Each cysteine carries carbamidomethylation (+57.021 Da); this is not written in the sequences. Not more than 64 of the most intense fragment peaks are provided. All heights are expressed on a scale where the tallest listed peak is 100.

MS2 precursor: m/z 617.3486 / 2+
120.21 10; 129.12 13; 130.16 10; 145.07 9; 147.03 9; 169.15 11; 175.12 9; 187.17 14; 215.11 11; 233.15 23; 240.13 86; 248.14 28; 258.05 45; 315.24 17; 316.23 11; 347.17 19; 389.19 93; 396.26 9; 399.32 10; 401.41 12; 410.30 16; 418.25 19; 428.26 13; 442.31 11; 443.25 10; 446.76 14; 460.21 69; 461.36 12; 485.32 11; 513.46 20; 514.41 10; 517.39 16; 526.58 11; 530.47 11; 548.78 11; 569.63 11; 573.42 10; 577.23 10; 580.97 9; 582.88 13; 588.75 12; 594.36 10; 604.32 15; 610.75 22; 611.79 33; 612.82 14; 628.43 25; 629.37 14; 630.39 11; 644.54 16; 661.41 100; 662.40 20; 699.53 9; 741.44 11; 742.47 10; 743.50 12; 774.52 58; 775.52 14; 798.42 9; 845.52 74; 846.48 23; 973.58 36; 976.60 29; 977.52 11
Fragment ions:
ion	m/z
y1 +K	147.03
y2 +T	248.14
y3 +V	347.17
y4 +A	418.25
y5 +V	517.39
y6 +S	604.32
y7 +G	661.41
y8 +L	774.52
y9 +A	845.52
y10 +M	976.60
b1 +[Carbamyl]-T	145.07
b2 +L	258.05
b3 +M	389.19
b4 +A	460.21
b5 +L	573.42
y1-H2O	129.12
b2-H2O	240.13
b8-H2O	798.42
b4 M+1	461.36
y7 M+1	662.40
y8 M+1	775.52
y9 M+1	846.48
y10 M+1	977.52
Top hit: [Carbamyl]-TLMALGSVAVTK
Posterior probability: 90%
Modified residues: carbamylation on the N-terminus
Formula: C53H96N14O17S
Theoretical neutral mass: 1232.6799 Da
Bonds covered: 11 of 11
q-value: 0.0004
Species: Mus musculus
Observed mass: 1232.683 Da
Order not shown by the fragments: none

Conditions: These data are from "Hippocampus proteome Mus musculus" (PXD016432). The analysed material came from Mus musculus. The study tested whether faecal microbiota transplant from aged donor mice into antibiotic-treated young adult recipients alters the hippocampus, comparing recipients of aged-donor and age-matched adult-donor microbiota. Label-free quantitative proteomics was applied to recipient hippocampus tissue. The proteins were cleaved with trypsin. Acquisition: HCD on Orbitrap Fusion ETD. Expect fragment mass errors of up to 0.5 m/z.